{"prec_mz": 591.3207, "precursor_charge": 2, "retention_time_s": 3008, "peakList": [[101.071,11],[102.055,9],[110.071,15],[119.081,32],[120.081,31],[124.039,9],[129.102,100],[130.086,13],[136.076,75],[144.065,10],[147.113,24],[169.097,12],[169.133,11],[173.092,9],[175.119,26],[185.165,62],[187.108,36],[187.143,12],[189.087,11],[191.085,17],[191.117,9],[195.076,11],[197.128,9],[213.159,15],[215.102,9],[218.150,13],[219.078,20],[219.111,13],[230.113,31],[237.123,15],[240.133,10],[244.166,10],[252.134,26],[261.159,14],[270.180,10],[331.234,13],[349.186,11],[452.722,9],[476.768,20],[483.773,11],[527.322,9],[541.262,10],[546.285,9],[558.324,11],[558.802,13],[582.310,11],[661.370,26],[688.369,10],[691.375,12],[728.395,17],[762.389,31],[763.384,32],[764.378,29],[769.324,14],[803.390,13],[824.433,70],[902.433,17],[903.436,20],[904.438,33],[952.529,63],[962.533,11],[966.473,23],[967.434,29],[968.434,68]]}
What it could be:
  TQKYELLMR [99%]
Calculated monoisotopic mass: 1180.6274 Da; Precursor mass error: -0.5 ppm; Explained intensity: 27%; Backbone bonds with an ion: 4 of 8; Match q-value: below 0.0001; Protein match: Uncharacterized protein (DWX27_04625, A0AAQ0LP21); Protein positions: 16-24; Taxon: Bacteroides intestinalis; Measured neutral mass: 1180.627 Da
Matched peaks: y_1 = 175.119 | y_5 = 661.370 | y_6 = 824.433 | y_7 = 952.529 | y_7(2+) = 476.768 | b_2 = 230.113 | b_4-H2O(2+) = 252.134 | prec-H2O(2+) = 582.310 | immonium Q = 101.071 | immonium E = 102.055 | immonium Y = 136.076

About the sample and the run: Digestion of the proteins employed trypsin. Recorded with HCD fragmentation (instrument: Orbitrap Exploris 480).